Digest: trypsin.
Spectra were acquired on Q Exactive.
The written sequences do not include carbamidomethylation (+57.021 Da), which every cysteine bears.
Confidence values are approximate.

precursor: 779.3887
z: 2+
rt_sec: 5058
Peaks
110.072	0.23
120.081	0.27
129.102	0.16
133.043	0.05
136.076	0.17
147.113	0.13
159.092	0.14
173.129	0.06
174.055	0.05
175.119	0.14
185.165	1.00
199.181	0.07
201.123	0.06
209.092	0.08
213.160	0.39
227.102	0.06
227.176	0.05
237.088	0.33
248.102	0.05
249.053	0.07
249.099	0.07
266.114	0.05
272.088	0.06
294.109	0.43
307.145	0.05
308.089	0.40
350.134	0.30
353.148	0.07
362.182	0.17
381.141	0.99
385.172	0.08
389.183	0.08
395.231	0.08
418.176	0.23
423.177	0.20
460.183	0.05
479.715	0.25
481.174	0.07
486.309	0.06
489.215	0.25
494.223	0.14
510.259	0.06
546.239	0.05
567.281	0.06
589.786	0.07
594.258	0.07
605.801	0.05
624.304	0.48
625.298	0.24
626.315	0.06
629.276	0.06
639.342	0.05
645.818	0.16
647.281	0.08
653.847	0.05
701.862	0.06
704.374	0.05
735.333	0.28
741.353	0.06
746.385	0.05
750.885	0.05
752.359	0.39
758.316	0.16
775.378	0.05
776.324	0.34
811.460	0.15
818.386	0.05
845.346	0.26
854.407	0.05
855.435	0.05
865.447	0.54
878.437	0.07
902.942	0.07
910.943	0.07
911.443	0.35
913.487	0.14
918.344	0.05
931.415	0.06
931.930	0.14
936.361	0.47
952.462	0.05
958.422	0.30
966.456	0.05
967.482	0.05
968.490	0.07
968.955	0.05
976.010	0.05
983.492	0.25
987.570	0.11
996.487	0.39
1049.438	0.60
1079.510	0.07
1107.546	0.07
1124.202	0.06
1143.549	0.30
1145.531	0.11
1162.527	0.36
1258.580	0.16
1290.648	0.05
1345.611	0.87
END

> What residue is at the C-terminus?
K, that is, lysine.

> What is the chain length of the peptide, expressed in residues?
Number of residues: 14.

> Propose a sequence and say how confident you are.
VISDFMIQGGDFTK
How sure: 0.99

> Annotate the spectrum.
120.081: F immonium
129.102: y1-H2O
147.113: y1
185.165: a2
213.160: b2
350.134: internal SDF
395.231: y3
481.174: internal SDFM
510.259: y4
567.281: y5
624.304: y6
735.333: y7-NH3
752.359: y7
865.447: y8
996.487: y9
1143.549: y10
1145.531: b11-H2O
1258.580: y11
1345.611: y12